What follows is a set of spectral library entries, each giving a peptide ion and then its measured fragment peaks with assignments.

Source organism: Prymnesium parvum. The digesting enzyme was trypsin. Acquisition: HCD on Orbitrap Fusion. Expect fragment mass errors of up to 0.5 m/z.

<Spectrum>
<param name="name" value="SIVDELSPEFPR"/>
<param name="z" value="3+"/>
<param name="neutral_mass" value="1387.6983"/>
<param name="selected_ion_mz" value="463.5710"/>
<mz_values>645.29 173.07 548.31 419.18 323.19 215.10 272.23 344.17 201.09 175.12 517.30 430.06 120.18 359.90 245.14 255.15 416.26 227.17 223.19 530.22 544.38 158.18 427.10 445.07 358.07 185.18 147.08 359.09 149.10 187.00 197.17 342.08 314.19 169.09 225.05 415.17 136.05 526.18 345.09 129.09 198.96 361.02 732.47 140.13 281.13 128.08 374.23 300.22 288.13 212.07 446.16 339.91 397.26 489.32 167.09 377.78 283.02 713.04 630.48 213.18 732.14 550.59 641.45 468.97</mz_values>
<intensity_values>1.000 0.918 0.445 0.403 0.388 0.375 0.300 0.280 0.266 0.242 0.240 0.239 0.236 0.200 0.194 0.188 0.173 0.173 0.166 0.166 0.164 0.156 0.155 0.152 0.149 0.148 0.140 0.139 0.138 0.138 0.129 0.129 0.114 0.112 0.112 0.109 0.108 0.103 0.102 0.099 0.099 0.096 0.096 0.094 0.092 0.088 0.085 0.080 0.079 0.078 0.077 0.077 0.077 0.077 0.075 0.074 0.073 0.071 0.070 0.069 0.068 0.068 0.067 0.067</intensity_values>
<ann>"y5" "a2" "y4" "y3" "y5 2+" "" "y2 or a3" "" "b2" "y1" "" "" "Imm-F" "" "" "y2-NH3" "" "" "" "y4-H2O" "" "" "" "" "" "" "" "" "" "" "" "" "" "" "" "b4" "" "" "" "" "" "" "y6" "" "" "" "" "b3" "" "" "" "" "b4-H2O" "" "" "" "" "" "" "" "" "" "" ""</ann>
</Spectrum>
Conf.: 0.99

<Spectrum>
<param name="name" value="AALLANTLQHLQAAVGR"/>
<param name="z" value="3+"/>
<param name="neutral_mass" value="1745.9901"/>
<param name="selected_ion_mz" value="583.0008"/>
<mz_values>256.27 979.56 175.09 654.37 143.16 714.46 791.76 159.14 157.10 243.14 326.23 746.39 601.15 147.25 173.08 473.34 294.28 289.21 211.04 214.19 689.96 851.61 296.92 361.14 692.32 156.13 413.23 345.25 215.07 561.45 790.39 355.18 707.30 597.26 384.27 481.37 136.18 187.17 417.35 199.30 489.27 429.25 795.73 185.08 301.38 396.54 297.97 569.12 174.02 330.23 424.86 607.46 628.18 368.24 367.02 267.07 709.01 765.47 157.53 608.46 331.21 989.59 556.17 603.07</mz_values>
<intensity_values>1.000 0.733 0.644 0.630 0.611 0.554 0.554 0.486 0.479 0.473 0.471 0.450 0.450 0.431 0.431 0.418 0.415 0.411 0.402 0.385 0.383 0.370 0.366 0.363 0.351 0.341 0.334 0.333 0.330 0.325 0.320 0.318 0.314 0.304 0.299 0.293 0.292 0.291 0.290 0.286 0.285 0.282 0.278 0.277 0.275 0.274 0.272 0.271 0.268 0.268 0.266 0.262 0.262 0.254 0.253 0.247 0.245 0.245 0.243 0.243 0.241 0.241 0.240 0.240</intensity_values>
<ann>"b3" "y9" "y1" "y12 2+" "b2" "y7" "" "" "y1-H2O" "" "" "y14 2+" "y6" "" "" "y5" "" "" "" "y2-H2O" "y13 2+" "y8" "" "" "" "" "" "" "" "" "" "" "" "y11 2+" "y4-H2O" "" "" "" "" "" "" "" "" "" "y6 2+" "" "" "" "" "" "" "" "" "" "" "" "b14 2+" "" "" "" "" "" "" ""</ann>
</Spectrum>
Conf.: 0.99

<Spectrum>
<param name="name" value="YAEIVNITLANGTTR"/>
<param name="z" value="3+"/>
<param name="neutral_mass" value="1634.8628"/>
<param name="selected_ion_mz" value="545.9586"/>
<mz_values>136.07 619.31 732.48 548.27 833.53 235.13 364.10 458.27 232.18 207.17 477.30 187.14 421.13 215.18 727.43 434.19 175.18 213.12 690.41 201.11 246.11 293.10 761.40 571.17 531.32 243.06 214.19 185.17 413.19 449.29 1060.68 715.60 311.24 228.13 316.11 200.19 314.19 327.16 345.06 559.24 147.15 301.29 791.48 715.24 197.11 586.23 443.70 586.58 613.57 602.10 505.24 225.14 169.10 673.27 448.17 478.05 157.18 803.24 312.06 670.40 558.20 217.13 254.13 361.15</mz_values>
<intensity_values>1.000 0.766 0.539 0.527 0.364 0.336 0.331 0.325 0.227 0.221 0.215 0.195 0.193 0.186 0.185 0.151 0.130 0.126 0.123 0.119 0.114 0.113 0.109 0.100 0.094 0.094 0.088 0.082 0.082 0.081 0.081 0.080 0.078 0.078 0.077 0.076 0.075 0.073 0.072 0.071 0.070 0.070 0.069 0.066 0.066 0.066 0.065 0.065 0.064 0.062 0.062 0.060 0.059 0.057 0.057 0.056 0.056 0.055 0.055 0.054 0.054 0.053 0.053 0.051</intensity_values>
<ann>"Imm-Y" "y6" "y7" "y5" "y8" "b2" "b3" "" "" "a2" "b4" "" "" "" "" "y4" "y1" "" "b6" "" "" "" "" "" "" "" "" "" "" "a4" "y10" "" "" "" "" "" "" "" "" "" "" "" "" "" "" "" "" "" "" "b11 2+" "" "" "" "b6-NH3" "" "" "y1-H2O" "" "" "" "" "b2-H2O" "" ""</ann>
</Spectrum>
Conf.: 0.99

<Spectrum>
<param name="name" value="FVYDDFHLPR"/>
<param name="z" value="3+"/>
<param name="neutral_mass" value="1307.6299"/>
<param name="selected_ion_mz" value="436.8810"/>
<mz_values>120.15 136.08 219.16 272.13 199.17 541.42 385.27 175.10 522.32 597.88 227.07 899.47 394.09 669.52 261.73 483.32 235.15 251.04 255.25 392.77 233.19 596.42 158.10 279.12 387.25 482.33 669.18 784.39 598.46 484.80 907.63 428.72 130.15 400.12 398.14 628.44 428.23 515.29 285.14 710.44 335.14 249.18 522.84 710.14 121.18 1062.50 277.08 838.63 784.70 678.21 531.54 813.37 658.52 200.02 382.31 116.12 119.14 484.43 646.42 189.08 1038.70 188.20 526.31 808.43</mz_values>
<intensity_values>1.000 0.454 0.290 0.205 0.199 0.185 0.174 0.156 0.148 0.097 0.088 0.087 0.076 0.069 0.067 0.064 0.057 0.053 0.048 0.046 0.043 0.038 0.036 0.036 0.035 0.034 0.034 0.033 0.032 0.032 0.030 0.030 0.029 0.029 0.028 0.027 0.027 0.027 0.026 0.026 0.025 0.024 0.024 0.024 0.023 0.022 0.021 0.021 0.021 0.019 0.019 0.019 0.018 0.018 0.018 0.017 0.017 0.016 0.016 0.016 0.016 0.015 0.015 0.015</intensity_values>
<ann>"Imm-F" "Imm-Y" "a2" "y2" "" "" "y3" "y1" "y4" "" "" "y7" "" "y5" "y4 2+" "" "" "" "" "y6 2+" "" "" "y1-NH3" "" "" "" "" "y6" "" "" "" "" "" "" "" "" "" "" "" "" "y5 2+" "" "" "" "" "y8" "" "" "" "" "" "" "" "" "" "" "" "" "" "" "" "" "" ""</ann>
</Spectrum>
Conf.: 0.99